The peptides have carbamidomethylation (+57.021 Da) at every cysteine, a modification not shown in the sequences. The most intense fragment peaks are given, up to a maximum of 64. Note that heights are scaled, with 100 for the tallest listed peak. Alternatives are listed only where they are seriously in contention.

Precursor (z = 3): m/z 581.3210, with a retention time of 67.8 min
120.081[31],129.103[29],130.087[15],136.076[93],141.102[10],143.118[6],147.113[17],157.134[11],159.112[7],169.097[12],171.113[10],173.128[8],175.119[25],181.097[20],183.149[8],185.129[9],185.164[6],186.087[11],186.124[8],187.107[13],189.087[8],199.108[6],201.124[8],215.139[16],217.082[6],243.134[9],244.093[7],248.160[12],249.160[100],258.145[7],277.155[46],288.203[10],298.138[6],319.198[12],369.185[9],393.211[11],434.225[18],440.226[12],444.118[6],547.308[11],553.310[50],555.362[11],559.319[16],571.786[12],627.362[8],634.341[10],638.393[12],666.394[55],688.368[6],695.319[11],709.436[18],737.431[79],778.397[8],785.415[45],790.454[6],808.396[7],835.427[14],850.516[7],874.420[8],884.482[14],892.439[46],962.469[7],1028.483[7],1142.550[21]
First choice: RPDALIALGGGSSIDATK
Match confidence: 99%
Modifications: none | Formula: C74H128N22O26 | Calculated monoisotopic mass: 1740.9370 Da | Matched intensity: 40% | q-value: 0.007 | Specificity: one end was not made by the enzyme | Residues whose order the peaks leave open: R1-D3, G11-S12
Peak labels: b7 at 737.431, b6 at 666.394, b5 at 553.310, y10 at 892.439, b5++ at 277.155, y1-H2O at 129.103, y4 at 434.225, a7 at 709.436, y1 at 147.113, y1-NH3 at 130.087, b4 at 440.226, y2 at 248.160, y3 at 319.198, y5 at 547.308, y6 at 634.341, b3 at 369.185, y8 at 778.397, y10-H2O at 874.420, b8 at 850.516

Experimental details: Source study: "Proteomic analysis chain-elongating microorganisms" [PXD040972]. Sample details: organism: Clostridium kluyveri-dominated enrichment culture; material: cell pellet; medium: mineral medium. The digestion used trypsin. Spectra were recorded on Q Exactive using HCD fragmentation.